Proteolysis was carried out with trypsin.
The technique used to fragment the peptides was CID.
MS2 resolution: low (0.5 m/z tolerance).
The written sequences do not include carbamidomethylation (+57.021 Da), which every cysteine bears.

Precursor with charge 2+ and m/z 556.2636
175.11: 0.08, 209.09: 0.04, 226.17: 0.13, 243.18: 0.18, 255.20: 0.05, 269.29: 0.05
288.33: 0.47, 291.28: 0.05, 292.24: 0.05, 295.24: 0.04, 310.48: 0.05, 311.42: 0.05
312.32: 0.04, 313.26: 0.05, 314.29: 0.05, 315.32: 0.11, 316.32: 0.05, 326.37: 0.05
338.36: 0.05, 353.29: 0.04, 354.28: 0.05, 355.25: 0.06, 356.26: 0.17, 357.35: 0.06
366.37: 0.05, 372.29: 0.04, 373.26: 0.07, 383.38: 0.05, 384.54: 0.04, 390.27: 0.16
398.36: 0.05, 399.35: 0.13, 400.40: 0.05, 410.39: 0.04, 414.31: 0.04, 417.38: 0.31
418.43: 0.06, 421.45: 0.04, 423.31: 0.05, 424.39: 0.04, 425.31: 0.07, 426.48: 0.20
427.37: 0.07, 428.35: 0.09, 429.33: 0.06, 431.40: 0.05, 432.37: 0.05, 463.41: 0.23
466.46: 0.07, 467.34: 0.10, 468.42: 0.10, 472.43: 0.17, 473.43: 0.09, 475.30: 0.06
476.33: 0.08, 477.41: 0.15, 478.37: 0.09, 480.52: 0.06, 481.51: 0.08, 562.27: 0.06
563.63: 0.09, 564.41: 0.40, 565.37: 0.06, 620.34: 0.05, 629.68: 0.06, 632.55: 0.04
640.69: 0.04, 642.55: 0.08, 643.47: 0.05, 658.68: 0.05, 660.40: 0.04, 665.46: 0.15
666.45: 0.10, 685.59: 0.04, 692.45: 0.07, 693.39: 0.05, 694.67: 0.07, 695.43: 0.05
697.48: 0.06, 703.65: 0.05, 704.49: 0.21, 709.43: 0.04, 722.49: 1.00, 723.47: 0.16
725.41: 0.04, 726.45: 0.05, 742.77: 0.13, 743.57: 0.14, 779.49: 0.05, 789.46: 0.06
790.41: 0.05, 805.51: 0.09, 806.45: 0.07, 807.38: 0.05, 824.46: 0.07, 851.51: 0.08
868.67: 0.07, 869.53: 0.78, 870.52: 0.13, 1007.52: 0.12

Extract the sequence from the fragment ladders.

The precursor sits at m/z 556.2636 with charge 2+, so the neutral mass is 1110.513 Da.

y series, read from the C-terminus, starting from water plus a proton (19.018):
y1 175.11: +156.09 = R
y2 288.33: +113.22 = L/I
y3 417.38: +129.05 = E
y4 564.41: +147.03 = F
y5 665.46: +101.05 = T
y6 722.49: +57.03 = G
y7 869.53: +147.04 = a mass that would fit F, or M(+15.99)
From: last y ion; to: whole peptide (MH+); difference: 241.99 = a gap consistent with E + L/I, or K/Q + N

Reading the b ions from the N-terminus, with a proton (1.007) as the start:
b2 243.18: +242.17 = a gap consistent with E + L/I, or K/Q + N
b3 390.27: +147.09 = a mass that would fit F, or M(+15.99)
b? 824.46: +434.19 = an unassigned stretch
Mass difference, last b ion to MH+ minus H2O: 269.05 = a gap consistent with L/I + R

The steps fix <242.17><147.09>GTFELR, where a mass stands for residues that they leave open. L = Leu or Ile.

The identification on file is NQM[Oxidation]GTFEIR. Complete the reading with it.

242.17: NQ, 242.102 by calculation
147.09: M[Oxidation], 147.035 by calculation
The whole peptide comes to 1110.513 Da, against 1110.513 measured.

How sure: 0.99
Identified fragments:
175.11: y1
226.17: b2-NH3
243.18: b2
288.33: y2
372.29: b3-H2O
373.26: b3-NH3
390.27: b3
399.35: y3-H2O
417.38: y3
418.43: y3 iso1
426.48: y7-H2O²⁺
564.41: y4
565.37: y4 iso1
665.46: y5
704.49: y6-H2O
722.49: y6
723.47: y6 iso1
824.46: b7
851.51: y7-H2O
869.53: y7
870.52: y7 iso1